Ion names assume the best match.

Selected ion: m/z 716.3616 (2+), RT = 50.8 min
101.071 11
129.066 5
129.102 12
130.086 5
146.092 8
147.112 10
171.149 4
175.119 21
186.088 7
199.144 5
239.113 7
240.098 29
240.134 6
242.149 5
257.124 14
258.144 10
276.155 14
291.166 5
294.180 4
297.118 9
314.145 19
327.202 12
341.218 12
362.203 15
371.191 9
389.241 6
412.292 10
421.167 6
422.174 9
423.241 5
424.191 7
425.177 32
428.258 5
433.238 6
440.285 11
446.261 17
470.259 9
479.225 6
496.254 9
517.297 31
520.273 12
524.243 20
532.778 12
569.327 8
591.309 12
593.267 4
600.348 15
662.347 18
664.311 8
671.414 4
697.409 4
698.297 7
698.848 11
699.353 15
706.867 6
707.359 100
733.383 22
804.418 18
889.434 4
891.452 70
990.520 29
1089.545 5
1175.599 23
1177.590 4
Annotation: 147.112 = y(1), 362.203 = y(3), 433.238 = y(4), 520.273 = y(5), 591.309 = y(6), 662.347 = y(7), 733.383 = y(8), 804.418 = y(9), 891.452 = y(10), 990.520 = y(11), 1175.599 = y(13), 257.124 = b(2), 314.145 = b(3), 129.102 = y(1)-H2O, 130.086 = y(1)-NH3, 258.144 = y(2)-NH3, 239.113 = b(2)-H2O, 240.098 = b(2)-NH3, 297.118 = b(3)-NH3, 424.191 = b(4)-H2O, 425.177 = b(4)-NH3, 524.243 = b(5)-NH3, 101.071 = a(1), 707.359 = precursor-H2O^2, 186.088 = QG internal
Sequence: QQGQVSAAAASASQK - 99%
Chemical formula: C57H98N20O23; Calculated mass: 1430.7114 Da; Backbone bonds with an ion: 12 of 14; Measured neutral mass: 1430.709 Da; Order taken from the database: S13-Q14

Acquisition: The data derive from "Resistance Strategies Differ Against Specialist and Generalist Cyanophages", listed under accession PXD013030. Experimental condition: organism: Synechococcus; treatment: cyanophage infection. Digested with trypsin. The peptide ions were fragmented by HCD; the mass spectrometer was Q Exactive.